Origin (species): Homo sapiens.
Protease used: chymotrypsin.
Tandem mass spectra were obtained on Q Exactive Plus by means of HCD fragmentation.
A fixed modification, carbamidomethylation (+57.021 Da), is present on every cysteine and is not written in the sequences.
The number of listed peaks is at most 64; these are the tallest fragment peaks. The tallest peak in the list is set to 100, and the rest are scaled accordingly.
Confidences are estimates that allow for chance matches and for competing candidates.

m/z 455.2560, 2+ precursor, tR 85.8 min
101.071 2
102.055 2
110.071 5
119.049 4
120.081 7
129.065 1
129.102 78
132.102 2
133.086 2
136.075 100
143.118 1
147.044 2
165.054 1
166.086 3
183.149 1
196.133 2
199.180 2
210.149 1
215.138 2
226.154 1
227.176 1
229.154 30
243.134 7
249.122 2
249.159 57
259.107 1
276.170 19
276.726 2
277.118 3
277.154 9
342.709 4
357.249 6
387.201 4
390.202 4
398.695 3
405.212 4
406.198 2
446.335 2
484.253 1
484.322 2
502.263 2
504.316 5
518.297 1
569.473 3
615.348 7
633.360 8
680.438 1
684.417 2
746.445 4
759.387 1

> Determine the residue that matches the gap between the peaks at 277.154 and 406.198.
The residue matching the gap of 129.044 is glutamate (E), residue mass 129.043.

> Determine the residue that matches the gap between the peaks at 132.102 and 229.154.
The difference is 97.052, which corresponds to proline (P), residue mass 97.053.

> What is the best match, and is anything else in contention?
YLEFKPL
Confidence: 99%

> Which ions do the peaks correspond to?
{"102.055": "imm(E)", "120.081": "imm(F)", "132.102": "y1", "136.075": "imm(Y)", "215.138": "LE-CO internal", "226.154": "KP internal", "229.154": "y2", "243.134": "LE internal", "249.122": "EF-CO internal", "249.159": "a2", "259.107": "EF-H2O internal", "276.170": "FK internal", "277.118": "EF internal", "277.154": "b2", "357.249": "y3", "387.201": "EFK-H2O internal", "390.202": "LEF internal", "405.212": "EFK internal", "406.198": "b3", "502.263": "EFKP internal", "504.316": "y4", "518.297": "LEFK internal", "615.348": "y5-H2O", "633.360": "y5", "746.445": "y6"}